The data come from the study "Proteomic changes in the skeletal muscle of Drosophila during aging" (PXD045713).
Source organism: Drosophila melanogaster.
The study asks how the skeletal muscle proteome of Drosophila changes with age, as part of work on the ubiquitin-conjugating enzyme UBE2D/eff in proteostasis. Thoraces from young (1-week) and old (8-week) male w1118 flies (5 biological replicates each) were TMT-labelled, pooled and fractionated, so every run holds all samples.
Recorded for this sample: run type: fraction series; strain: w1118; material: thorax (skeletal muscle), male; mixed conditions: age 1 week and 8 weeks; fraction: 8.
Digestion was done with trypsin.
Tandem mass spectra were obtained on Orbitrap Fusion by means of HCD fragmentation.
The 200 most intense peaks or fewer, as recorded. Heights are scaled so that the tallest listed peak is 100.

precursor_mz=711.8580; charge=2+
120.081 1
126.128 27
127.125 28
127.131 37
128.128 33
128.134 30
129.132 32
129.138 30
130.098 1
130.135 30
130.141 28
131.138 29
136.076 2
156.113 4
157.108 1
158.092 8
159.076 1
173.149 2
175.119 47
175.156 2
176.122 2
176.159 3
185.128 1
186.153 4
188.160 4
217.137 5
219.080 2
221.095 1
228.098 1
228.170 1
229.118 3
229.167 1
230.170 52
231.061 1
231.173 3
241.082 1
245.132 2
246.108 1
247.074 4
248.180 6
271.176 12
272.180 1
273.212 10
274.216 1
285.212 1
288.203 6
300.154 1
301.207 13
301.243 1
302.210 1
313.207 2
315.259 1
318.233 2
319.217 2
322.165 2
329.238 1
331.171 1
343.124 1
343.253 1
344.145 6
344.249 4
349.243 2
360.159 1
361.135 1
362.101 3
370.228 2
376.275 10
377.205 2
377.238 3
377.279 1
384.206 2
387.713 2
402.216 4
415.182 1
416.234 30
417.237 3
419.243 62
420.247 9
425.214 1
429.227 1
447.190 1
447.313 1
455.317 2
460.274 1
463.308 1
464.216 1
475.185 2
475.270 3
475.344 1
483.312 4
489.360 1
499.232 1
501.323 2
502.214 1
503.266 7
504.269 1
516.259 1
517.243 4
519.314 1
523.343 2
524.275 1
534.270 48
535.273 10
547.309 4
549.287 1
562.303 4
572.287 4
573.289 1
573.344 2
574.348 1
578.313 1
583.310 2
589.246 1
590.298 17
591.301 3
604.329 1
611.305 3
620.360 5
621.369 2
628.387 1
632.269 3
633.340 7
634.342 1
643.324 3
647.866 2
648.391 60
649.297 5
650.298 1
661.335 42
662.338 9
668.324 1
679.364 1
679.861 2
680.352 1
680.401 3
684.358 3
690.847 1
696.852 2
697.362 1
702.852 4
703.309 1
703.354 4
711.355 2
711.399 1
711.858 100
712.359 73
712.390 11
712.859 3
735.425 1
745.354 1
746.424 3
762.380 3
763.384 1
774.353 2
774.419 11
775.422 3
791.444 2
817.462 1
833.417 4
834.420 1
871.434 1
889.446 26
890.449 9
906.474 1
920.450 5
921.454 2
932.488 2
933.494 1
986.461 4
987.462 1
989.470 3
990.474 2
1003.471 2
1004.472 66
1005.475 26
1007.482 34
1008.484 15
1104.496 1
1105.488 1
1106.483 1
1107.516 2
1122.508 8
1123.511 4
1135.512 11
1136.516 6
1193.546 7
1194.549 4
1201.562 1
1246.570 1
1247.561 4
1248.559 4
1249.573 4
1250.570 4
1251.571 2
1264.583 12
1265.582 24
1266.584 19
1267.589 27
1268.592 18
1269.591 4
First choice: [TMT6plex]-ADSSALDDMLR
Assignment confidence: 0.99
PTMs: a TMT 6/10/11-plex tag on the N-terminus | Chemical formula: C55[13C]4H100N15[15N]O22S | Calculated mass: 1421.7023 Da | Mass error: -0.6 ppm | Matched intensity: 77% | Bonds covered: 10 of 10 | Measured neutral mass: 1421.701 Da
Ions assigned: 126.128 = tag reporter, 127.125 = tag reporter, 127.131 = tag reporter, 128.128 = tag reporter, 128.134 = tag reporter, 129.132 = tag reporter, 129.138 = tag reporter, 130.135 = tag reporter, 130.141 = tag reporter, 131.138 = tag reporter, 157.108 = y1-H2O+, 158.092 = y1-NH3+, 159.076 = int. SA, 175.119 = y1+, 176.122 = y1+ 13C, 185.128 = int. AL, 217.137 = int. ML-CO, 219.080 = int. DM-CO, 228.098 = int. SSA-H2O, 229.118 = int. LD, 230.170 = tag ion, 231.061 = int. DD, 231.173 = tag ion 13C, 245.132 = int. ML, 246.108 = int. SSA, 247.074 = int. DM, 271.176 = y2-NH3+, 272.180 = y2-NH3+ 13C, 273.212 = a1+, 274.216 = a1+ 13C, 288.203 = y2+, 300.154 = int. ALD, 301.207 = b1+, 302.210 = b1+ 13C, 344.145 = int. LDD, 360.159 = int. DML, 361.135 = int. DSSA, 362.101 = int. DDM, 402.216 = y3-NH3+, 415.182 = int. ALDD, 416.234 = b2+, 417.237 = b2+ 13C, 419.243 = y3+, 420.247 = y3+ 13C, 475.185 = int. LDDM, 475.270 = a3+, 503.266 = b3+, 504.269 = b3+ 13C, 516.259 = y4-H2O+, 517.243 = y4-NH3+, 534.270 = y4+, 535.273 = y4+ 13C, 562.303 = a4+, 572.287 = b4-H2O+, 573.289 = b4-H2O+ 13C, 590.298 = b4+, 591.301 = b4+ 13C, 632.269 = y5-NH3+, 633.340 = a5+, 634.342 = a5+ 13C, 643.324 = b5-H2O+, 649.297 = y5+, 650.298 = y5+ 13C, 661.335 = b5+, 662.338 = b5+ 13C, 702.852 = p-H2O++, 703.354 = p-H2O++ 13C, 711.858 = p++, 712.359 = p++ 13C, 712.859 = p++ 13C2, 745.354 = y6-NH3+, 746.424 = a6+, 762.380 = y6+, 763.384 = y6+ 13C, 774.419 = b6+, 775.422 = b6+ 13C, 833.417 = y7+, 834.420 = y7+ 13C, 871.434 = b7-H2O+, 889.446 = b7+, 890.449 = b7+ 13C, 920.450 = y8+, 921.454 = y8+ 13C, 986.461 = b8-H2O+, 987.462 = b8-H2O+ 13C, 989.470 = y9-H2O+, 990.474 = y9-H2O+ 13C, 1004.472 = b8+, 1005.475 = b8+ 13C, 1007.482 = y9+, 1008.484 = y9+ 13C, 1104.496 = y10-H2O+, 1105.488 = y10-NH3+, 1106.483 = y10-NH3+ 13C, 1107.516 = a9+, 1122.508 = y10+, 1123.511 = y10+ 13C, 1135.512 = b9+, 1136.516 = b9+ 13C